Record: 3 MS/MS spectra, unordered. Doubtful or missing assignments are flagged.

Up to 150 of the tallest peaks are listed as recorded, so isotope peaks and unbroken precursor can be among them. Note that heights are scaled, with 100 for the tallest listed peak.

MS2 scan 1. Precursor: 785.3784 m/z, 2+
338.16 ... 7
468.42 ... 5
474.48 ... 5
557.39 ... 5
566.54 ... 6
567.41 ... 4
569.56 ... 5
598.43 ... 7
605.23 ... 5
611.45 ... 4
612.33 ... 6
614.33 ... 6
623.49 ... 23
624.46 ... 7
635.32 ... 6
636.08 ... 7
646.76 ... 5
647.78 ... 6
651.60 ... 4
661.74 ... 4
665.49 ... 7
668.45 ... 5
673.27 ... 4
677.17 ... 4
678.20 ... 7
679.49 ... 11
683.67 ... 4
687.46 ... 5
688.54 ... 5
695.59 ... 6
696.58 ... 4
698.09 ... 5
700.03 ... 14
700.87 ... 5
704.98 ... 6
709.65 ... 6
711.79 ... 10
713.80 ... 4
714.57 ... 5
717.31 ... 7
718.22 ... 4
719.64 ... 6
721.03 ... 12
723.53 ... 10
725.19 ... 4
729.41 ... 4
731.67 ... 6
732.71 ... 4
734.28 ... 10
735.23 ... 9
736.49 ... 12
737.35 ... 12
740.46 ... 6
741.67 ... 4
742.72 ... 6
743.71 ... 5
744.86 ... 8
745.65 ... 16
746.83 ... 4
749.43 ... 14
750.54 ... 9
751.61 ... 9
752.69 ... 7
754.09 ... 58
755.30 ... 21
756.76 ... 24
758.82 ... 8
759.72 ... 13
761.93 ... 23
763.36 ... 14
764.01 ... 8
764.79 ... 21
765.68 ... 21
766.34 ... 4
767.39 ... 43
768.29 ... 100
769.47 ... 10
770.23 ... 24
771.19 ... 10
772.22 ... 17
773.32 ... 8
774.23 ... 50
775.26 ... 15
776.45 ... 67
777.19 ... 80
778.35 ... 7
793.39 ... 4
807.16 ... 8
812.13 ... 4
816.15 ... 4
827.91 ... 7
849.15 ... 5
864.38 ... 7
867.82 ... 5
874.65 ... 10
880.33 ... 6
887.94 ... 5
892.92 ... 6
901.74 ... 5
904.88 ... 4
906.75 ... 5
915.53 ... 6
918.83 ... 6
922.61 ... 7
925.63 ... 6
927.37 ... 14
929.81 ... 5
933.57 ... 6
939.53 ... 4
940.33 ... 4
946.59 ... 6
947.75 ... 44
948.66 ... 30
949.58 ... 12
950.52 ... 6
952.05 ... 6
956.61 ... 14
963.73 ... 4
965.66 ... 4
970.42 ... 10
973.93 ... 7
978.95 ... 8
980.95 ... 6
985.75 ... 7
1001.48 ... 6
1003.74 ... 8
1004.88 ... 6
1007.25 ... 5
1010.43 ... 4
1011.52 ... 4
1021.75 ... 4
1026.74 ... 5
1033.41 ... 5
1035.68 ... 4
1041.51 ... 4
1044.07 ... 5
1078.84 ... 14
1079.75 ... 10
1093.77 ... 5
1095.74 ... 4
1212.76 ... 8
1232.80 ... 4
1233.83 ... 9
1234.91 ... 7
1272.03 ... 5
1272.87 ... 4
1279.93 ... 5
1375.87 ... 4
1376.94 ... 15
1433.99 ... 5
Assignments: {"736.49": "y6", "947.75": "y9 +PGG", "1078.84": "y10 +M", "1375.87": "y13 +PSL", "623.49": "b6", "1232.80": "b13", "776.45": "prec-18^2", "624.46": "b6 13C", "948.66": "y9 13C", "1079.75": "y10 13C"}
Peptide call: HGPSLMPGGTPEAYR 0.98
Elemental formula: C68H104N20O21S
Calculated monoisotopic mass: 1568.7406 Da
Share of listed intensity explained: 14%

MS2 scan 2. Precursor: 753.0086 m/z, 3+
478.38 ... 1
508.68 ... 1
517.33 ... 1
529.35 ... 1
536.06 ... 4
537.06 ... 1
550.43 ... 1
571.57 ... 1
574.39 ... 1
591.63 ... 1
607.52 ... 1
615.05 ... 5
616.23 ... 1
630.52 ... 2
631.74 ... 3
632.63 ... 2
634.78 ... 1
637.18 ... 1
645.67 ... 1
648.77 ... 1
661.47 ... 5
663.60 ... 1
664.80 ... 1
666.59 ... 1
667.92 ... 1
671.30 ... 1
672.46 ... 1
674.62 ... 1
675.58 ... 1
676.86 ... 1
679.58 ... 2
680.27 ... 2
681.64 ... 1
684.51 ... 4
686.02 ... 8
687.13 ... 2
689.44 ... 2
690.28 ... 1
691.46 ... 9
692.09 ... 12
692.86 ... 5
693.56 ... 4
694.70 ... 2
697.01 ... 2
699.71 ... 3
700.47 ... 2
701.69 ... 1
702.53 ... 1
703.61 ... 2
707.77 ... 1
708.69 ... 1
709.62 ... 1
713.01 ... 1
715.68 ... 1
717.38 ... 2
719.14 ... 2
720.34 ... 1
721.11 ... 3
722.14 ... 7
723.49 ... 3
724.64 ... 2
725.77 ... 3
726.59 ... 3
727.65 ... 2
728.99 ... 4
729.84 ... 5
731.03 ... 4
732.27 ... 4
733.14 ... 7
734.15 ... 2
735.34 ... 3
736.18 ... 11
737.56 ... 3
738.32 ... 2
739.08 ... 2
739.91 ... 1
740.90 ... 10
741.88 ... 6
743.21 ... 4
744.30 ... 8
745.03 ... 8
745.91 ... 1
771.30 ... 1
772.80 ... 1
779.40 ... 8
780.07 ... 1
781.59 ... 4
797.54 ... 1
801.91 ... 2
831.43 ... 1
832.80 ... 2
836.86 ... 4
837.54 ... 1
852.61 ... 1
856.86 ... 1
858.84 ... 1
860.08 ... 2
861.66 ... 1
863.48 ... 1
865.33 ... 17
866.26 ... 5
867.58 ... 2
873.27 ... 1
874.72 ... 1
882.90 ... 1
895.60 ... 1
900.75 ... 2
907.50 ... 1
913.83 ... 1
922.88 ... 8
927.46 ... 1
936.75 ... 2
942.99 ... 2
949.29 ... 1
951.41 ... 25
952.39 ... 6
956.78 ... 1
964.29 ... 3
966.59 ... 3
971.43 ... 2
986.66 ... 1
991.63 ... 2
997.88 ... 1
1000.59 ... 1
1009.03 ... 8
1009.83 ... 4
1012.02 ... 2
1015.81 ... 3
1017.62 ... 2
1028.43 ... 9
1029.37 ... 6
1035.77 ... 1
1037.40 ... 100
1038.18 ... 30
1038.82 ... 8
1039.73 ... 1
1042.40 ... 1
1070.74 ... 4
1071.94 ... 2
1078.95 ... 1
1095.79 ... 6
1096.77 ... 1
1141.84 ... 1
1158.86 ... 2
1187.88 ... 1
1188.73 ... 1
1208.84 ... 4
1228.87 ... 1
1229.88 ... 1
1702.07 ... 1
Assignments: {"686.02": "y16^2", "745.03": "b10", "736.18": "b20^2", "779.40": "b21^2 +S", "745.91": "b10 13C"}
Peptide call: (ac)-SSGDGGAGGGAAAAAGAGEGSATAPPSR 0.45

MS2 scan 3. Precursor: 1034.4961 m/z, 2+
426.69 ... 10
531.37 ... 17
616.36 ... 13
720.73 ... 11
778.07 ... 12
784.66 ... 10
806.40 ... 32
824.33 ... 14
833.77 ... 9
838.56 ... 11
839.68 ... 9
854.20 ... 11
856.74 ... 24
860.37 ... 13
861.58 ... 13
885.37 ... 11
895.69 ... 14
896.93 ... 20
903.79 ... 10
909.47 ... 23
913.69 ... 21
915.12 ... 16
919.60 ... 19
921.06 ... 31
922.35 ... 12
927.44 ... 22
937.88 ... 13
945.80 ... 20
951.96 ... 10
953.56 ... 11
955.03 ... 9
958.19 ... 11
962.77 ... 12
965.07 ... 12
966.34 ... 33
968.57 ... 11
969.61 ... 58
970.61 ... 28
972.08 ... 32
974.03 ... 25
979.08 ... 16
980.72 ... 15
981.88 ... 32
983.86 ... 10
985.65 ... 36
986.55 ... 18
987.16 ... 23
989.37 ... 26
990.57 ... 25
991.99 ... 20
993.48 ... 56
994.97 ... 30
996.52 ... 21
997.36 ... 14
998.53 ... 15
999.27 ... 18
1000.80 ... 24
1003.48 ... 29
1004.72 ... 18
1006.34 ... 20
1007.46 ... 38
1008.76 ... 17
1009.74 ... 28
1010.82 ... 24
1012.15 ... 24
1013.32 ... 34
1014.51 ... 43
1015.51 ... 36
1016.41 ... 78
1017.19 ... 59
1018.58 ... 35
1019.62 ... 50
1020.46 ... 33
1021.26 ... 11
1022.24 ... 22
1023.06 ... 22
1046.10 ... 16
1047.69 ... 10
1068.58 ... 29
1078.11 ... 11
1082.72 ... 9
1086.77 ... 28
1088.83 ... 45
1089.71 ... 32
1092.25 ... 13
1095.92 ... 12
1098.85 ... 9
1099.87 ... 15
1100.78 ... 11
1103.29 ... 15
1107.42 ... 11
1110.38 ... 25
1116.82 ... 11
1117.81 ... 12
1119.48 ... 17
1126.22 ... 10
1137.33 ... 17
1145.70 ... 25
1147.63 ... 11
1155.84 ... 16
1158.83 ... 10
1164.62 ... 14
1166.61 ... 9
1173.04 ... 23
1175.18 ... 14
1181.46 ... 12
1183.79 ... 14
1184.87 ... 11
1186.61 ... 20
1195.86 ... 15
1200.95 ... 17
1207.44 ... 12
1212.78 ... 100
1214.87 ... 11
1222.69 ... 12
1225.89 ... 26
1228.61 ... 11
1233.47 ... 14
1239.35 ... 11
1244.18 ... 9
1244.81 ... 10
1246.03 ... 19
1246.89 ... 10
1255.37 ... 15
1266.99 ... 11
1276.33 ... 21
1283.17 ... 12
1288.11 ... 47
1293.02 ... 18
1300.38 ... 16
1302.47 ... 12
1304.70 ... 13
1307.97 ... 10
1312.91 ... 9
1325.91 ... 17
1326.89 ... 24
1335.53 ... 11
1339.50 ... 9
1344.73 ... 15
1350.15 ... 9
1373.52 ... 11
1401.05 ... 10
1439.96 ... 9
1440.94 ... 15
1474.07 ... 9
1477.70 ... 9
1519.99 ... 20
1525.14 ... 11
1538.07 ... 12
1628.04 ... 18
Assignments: {"531.37": "y5", "806.40": "y8 +SGM", "969.61": "y9 +Y", "1068.58": "y10 +V", "1212.78": "y12 +GS", "1325.91": "y13 +I", "1439.96": "y14 +N", "1628.04": "y16 +TS", "921.06": "y18^2 +NV", "856.74": "b8", "913.69": "b9 +G", "838.56": "b8-18", "1244.81": "b12-18", "970.61": "y9 13C"}
Peptide call: VQNVTSNIGSVYSGMGPDSR 0.90
Elemental formula: C85H138N26O32S
Calculated monoisotopic mass: 2066.9691 Da
Share of listed intensity explained: 14%
From protein: Proteasome subunit alpha type (SELMODRAFT_177615, D8S7M6)
Protein positions: 63-82

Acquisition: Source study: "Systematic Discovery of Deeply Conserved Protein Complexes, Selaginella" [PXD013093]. Organism: Selaginella moellendorffii. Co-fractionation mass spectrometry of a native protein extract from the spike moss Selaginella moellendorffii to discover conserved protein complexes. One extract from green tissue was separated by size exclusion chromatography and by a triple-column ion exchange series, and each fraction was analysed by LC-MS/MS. Digested with trypsin. Instrument for these spectra: Orbitrap Fusion Lumos. Expect fragment mass errors of up to 0.5 m/z.